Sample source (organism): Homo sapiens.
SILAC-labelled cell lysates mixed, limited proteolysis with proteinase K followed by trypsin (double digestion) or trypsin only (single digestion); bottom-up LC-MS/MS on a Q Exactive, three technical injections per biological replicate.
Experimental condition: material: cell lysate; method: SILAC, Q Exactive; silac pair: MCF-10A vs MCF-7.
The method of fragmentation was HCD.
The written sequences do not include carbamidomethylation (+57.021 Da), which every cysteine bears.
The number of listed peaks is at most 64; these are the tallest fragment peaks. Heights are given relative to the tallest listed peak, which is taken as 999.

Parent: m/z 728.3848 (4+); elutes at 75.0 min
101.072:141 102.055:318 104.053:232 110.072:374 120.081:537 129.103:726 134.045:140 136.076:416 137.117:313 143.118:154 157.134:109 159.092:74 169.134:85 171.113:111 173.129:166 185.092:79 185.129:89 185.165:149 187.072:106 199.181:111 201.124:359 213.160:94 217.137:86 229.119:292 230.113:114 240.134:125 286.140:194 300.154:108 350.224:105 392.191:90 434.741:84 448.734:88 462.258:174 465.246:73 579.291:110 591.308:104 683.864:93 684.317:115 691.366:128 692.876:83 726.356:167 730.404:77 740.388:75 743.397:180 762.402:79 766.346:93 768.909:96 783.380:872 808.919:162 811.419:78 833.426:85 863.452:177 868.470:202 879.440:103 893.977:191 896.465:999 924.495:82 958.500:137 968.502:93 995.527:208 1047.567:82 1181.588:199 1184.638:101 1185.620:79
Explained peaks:
101.07: imm(Q)
102.06: imm(E)
104.05: imm(M)
110.07: imm(H)
120.08: imm(F)
134.05: y1
143.12: GI-CO internal
157.13: AI-CO internal
171.11: GI internal
173.13: TV-CO internal
185.13: AI internal
185.17: a2
187.07: EG internal
201.12: TV internal
213.16: b2
229.12: VE internal
230.11: TQ internal
286.14: VEG internal
300.15: EGL internal
350.22: b3
392.19: b7^2
448.73: b8^2
462.26: y4
465.25: b4
579.29: b5
591.31: b11^2
683.86: y13-H2O^2
691.37: y6
692.88: y13^2
726.36: b6
743.40: y14^2
762.40: y7
766.35: b7-NH3
783.38: b7
808.92: y15^2
863.45: y8
868.47: a8
879.44: b8-NH3
893.98: y17^2
896.47: b8
958.50: y18^2
995.53: b9
1047.57: y10
1181.59: b11
1184.64: y11
What it could be:
- VIHDNFGIVEGLMTTVHAITATQKTVD - 99%
Modifications: none; Precursor mass error: +4.9 ppm; Explained intensity: 75%; Backbone bonds with an ion: 20 of 26; Protein's organism: Homo sapiens; Precursor neutral mass: 2909.510 Da